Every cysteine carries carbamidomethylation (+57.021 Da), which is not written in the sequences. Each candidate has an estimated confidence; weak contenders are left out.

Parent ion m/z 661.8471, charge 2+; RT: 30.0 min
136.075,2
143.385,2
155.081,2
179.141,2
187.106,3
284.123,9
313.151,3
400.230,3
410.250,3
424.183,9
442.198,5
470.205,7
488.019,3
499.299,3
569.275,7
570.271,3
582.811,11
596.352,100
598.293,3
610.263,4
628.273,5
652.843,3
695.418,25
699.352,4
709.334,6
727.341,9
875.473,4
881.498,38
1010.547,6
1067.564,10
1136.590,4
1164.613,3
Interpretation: TGPGEWVPVGRPA [near certain, 99%]
Chemical formula: C60H91N17O17; Source protein: Putative oxidoreductase YdbC (ydbC1, A0A0D8FVS5); Organism: Ferrimicrobium acidiphilum; Residues whose order the peaks leave open: T1-G2, G10-R11, P12-A13
Peak identities:
155.081 → internal GP
187.106 → y2
284.123 → internal PGE
313.151 → b4
400.230 → y4
410.250 → internal PVGR
424.183 → b5-H2O
442.198 → b5
470.205 → internal PGEW
499.299 → y5
569.275 → internal PGEWV
582.811 → y11 2+
596.352 → y6
610.263 → b6-H2O
628.273 → b6
652.843 → p-H2O 2+
695.418 → y7
709.334 → b7-H2O
727.341 → b7
881.498 → y8
1010.547 → y9
1067.564 → y10
1136.590 → b11
1164.613 → y11

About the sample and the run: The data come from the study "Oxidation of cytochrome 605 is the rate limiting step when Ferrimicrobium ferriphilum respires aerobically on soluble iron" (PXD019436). This one is from Ferrimicrobium acidiphilum DSM 19497. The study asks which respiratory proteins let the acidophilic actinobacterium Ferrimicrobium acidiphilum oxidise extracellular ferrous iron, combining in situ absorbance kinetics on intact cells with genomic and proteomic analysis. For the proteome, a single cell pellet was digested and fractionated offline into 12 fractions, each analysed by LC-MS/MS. The sample: strain: DSM 19497; material: cells. Protease for the digest: trypsin. MS instrument: Orbitrap Fusion | fragmentation: HCD.